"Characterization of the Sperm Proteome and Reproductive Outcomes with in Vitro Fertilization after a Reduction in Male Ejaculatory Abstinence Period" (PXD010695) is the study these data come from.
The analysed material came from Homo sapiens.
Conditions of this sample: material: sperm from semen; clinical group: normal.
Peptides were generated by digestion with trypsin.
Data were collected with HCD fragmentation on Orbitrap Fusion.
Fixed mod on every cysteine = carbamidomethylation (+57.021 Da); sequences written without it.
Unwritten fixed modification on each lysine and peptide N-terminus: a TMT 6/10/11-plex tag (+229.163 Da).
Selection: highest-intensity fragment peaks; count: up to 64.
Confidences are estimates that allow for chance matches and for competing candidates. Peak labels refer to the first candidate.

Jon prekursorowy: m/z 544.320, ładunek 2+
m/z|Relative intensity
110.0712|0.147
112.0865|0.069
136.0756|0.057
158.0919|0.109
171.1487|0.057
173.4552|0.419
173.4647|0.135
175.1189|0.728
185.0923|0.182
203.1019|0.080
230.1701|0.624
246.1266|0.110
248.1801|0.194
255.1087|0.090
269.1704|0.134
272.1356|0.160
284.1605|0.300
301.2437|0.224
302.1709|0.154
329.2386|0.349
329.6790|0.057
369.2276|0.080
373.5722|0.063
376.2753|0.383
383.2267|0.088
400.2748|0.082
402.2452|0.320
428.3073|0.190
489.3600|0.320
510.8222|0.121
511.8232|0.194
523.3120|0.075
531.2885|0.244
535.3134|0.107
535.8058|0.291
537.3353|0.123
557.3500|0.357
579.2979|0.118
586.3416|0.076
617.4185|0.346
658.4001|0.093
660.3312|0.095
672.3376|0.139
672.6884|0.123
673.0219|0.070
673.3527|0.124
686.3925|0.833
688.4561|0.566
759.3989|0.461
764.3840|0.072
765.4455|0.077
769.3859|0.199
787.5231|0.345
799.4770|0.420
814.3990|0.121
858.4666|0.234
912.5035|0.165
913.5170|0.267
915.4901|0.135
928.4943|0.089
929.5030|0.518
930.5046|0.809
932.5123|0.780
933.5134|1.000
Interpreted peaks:
- y1, 175.1189
- y3, 402.2452
- y4, 531.2885
- y5, 660.3312
- y6, 759.3989
- b1, 329.2386
- b2, 428.3073
- b3, 557.3500
- b4, 686.3925
- b5, 799.4770
- b6, 913.5170
- y1-NH3, 158.0919
- y2-NH3, 272.1356
- a1, 301.2437
- a4, 658.4001
- prec-H2O++, 535.3134
- prec-NH3++, 535.8058
- immonium R-NH3, 112.0865
- tag ion, 230.1701
Best hit: VVEELNR
P(correct): 99%
Lower-ranked matches: -
Modifications: only the fixed ones; Elemental formula: C44[13C]4H83N12[15N]O15; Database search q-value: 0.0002; Protein's organism: Homo sapiens